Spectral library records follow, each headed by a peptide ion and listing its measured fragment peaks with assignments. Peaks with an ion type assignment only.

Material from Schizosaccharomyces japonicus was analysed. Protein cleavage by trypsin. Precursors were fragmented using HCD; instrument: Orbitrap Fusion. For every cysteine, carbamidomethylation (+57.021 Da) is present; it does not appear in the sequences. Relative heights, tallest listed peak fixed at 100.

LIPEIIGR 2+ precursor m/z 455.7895
175.12, int 2 y1;
199.11, int 8 internal PE-CO;
199.18, int 25 a2;
227.10, int 14 internal PE;
227.18, int 6 b2;
232.14, int 2 y2;
340.19, int 5 internal IPE;
342.70, int 49 y6++;
345.22, int 10 y3;
458.31, int 44 y4;
587.35, int 35 y5;
667.38, int 2 y6-NH3;
684.40, int 100 y6
Probability correct: 99%

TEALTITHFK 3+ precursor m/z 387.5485
120.08, int 28 F immonium;
203.10, int 66 a2;
231.10, int 16 b2;
239.11, int 20 internal TH;
294.18, int 22 y2;
431.24, int 27 y3;
532.29, int 77 y4;
645.38, int 43 y5;
746.42, int 100 y6;
859.50, int 19 y7
Probability correct: 99%

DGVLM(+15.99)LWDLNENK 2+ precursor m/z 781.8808
147.11, int 7 y1;
244.13, int 12 a3;
261.13, int 15 internal LM(+15.99);
261.15, int 11 y2;
272.12, int 44 b3;
504.24, int 26 y4;
532.25, int 21 b5;
617.33, int 29 y5;
646.32, int 12 y10++;
732.35, int 63 y6;
749.88, int 15 prec-CH4SO++;
750.38, int 25 prec-CH4SO++ M+1;
901.40, int 13 y7-NH3;
918.43, int 100 y7;
1031.51, int 54 y8;
1032.52, int 65 y8 M+1;
1178.55, int 28 y9;
1179.55, int 31 y9 M+1
Probability correct: 99%